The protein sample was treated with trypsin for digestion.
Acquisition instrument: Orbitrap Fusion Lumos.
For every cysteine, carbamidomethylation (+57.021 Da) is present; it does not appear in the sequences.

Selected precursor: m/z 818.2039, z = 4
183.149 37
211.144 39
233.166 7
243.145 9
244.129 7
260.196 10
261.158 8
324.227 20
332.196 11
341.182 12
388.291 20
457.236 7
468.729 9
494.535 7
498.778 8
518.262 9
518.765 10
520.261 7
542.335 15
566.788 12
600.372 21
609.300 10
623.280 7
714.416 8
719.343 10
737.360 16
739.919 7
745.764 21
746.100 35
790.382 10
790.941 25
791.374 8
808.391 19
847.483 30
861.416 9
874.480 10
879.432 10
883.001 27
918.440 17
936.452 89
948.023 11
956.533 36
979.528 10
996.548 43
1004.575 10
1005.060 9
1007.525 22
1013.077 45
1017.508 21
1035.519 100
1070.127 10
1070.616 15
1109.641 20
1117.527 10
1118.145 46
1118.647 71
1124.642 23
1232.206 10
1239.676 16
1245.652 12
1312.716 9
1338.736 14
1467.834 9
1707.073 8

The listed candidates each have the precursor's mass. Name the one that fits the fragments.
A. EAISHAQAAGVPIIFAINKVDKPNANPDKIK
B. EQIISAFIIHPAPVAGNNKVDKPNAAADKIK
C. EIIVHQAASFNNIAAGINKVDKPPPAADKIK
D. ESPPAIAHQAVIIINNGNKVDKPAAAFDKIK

EAISHAQAAGVPIIFAINKVDKPNANPDKIK, listed as A. Count the b and y ions that match: 26 for A, 2 for B, 3 for C and 3 for D.

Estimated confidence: confident
Assignments:
183.149 internal-PI-28
211.144 internal-PI
233.166 internal-IF-28
243.145 internal-NK
244.129 internal-DK
260.196 y2
261.158 internal-IF
324.227 internal-PII
332.196 internal-IFA
341.182 internal-DKP
388.291 y3
468.729 b10^2
498.778 y9^2
518.262 b11^2
518.765 b11^2 M+1
542.335 internal-PIIFA
566.788 b12^2
600.372 y5
609.300 b6
714.416 y6
719.343 b7-18
737.360 b7
739.919 y28^4
745.764 y20^3
746.100 y20^3 M+1
790.382 b8-18
790.941 y14^2
791.374 b8-17
808.391 b8
847.483 y15^2
861.416 b9-18
874.480 y16-17^2
879.432 b9
883.001 y16^2
918.440 b10-18
936.452 b10
948.023 y17-17^2
956.533 y17^2
979.528 y9-17
996.548 y9
1004.575 y18-17^2
1007.525 a11
1013.077 y18^2
1017.508 b11-18
1035.519 b11
1109.641 y20-17^2
1118.145 y20^2
1118.647 y20^2 M+1
1124.642 y10
1239.676 y11
1245.652 b13
1338.736 y12